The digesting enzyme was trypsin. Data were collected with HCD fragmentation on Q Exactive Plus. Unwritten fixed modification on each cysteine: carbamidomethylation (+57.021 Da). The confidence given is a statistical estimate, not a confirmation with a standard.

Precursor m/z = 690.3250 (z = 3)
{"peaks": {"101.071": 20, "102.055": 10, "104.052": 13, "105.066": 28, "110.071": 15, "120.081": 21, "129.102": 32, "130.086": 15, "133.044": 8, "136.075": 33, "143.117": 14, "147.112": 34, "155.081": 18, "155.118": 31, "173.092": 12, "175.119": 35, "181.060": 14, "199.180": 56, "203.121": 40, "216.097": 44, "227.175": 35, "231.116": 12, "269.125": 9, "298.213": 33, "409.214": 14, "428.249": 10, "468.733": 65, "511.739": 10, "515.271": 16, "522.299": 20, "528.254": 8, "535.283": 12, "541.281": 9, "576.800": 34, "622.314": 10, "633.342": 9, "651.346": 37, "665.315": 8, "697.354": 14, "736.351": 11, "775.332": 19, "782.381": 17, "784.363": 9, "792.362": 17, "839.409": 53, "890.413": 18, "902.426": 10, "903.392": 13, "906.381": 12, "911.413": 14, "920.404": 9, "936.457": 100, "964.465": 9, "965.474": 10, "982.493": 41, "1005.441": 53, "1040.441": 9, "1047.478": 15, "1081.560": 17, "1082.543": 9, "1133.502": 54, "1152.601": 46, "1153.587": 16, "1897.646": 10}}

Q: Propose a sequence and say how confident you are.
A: VMQRPYDDQPGMEIYAR, 0.99

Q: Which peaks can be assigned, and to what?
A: 175.119 [y1] | 409.214 [y3] | 522.299 [y4] | 651.346 [y5] | 782.381 [y6] | 839.409 [y7] | 936.457 [y8] | 468.733 [y8(2+)] | 231.116 [b2] | 515.271 [b4] | 890.413 [b7] | 1005.441 [b8] | 1133.502 [b9] | 633.342 [y5-H2O] | 1047.478 [y9-NH3] | 911.413 [y15-NH3(2+)] | 903.392 [b15-H2O(2+)] | 203.121 [a2] | 155.081 [int PG] | 101.071 [imm(Q)] | 102.055 [imm(E)] | 104.052 [imm(M)] | 136.075 [imm(Y)]

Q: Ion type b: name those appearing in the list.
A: b2, b4, b7, b8 and b9.

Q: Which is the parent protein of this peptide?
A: Selenoprotein O (AXG93_4776s1120, A0A176VSA8), residues 642 to 658.